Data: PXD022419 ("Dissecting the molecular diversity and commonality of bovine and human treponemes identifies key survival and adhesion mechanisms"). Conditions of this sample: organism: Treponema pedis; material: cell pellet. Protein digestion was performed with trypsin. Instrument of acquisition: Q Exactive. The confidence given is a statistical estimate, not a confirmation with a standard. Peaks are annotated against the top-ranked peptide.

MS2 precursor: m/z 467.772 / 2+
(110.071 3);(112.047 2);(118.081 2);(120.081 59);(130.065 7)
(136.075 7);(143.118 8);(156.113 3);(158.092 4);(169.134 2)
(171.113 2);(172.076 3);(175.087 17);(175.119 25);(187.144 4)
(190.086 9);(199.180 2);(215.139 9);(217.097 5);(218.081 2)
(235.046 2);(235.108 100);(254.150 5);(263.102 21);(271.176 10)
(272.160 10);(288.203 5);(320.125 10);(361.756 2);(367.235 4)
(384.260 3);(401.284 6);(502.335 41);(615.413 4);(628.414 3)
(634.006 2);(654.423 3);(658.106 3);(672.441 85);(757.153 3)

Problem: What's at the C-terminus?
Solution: R (arginine).

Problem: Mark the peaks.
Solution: 175.119 y1, 288.203 y2, 401.284 y3, 502.335 y4, 615.413 y5, 672.441 y6, 263.102 b2, 320.125 b3, 158.092 y1-17, 271.176 y2-17, 384.260 y3-17, 654.423 y6-18, 235.108 a2, 143.118 int GI-28, 171.113 int GI, 187.144 int IT-28, 215.139 int IT, 254.150 int GIT-18, 272.160 int GIT, 120.081 imm F

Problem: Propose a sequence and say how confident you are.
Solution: DFGITLIR
Confidence in the match: very high

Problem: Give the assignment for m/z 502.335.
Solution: It is y4 at m/z 502.335: the last 4 residues (TLIR), charge 1+.

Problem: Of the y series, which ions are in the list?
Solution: y1, y2, y3, y4, y5 and y6.

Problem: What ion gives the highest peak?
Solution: m/z 235.108 corresponds to a2, i.e. the first 2 residues (DF), charge 1+, minus CO.

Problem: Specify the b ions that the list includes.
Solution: b2 and b3.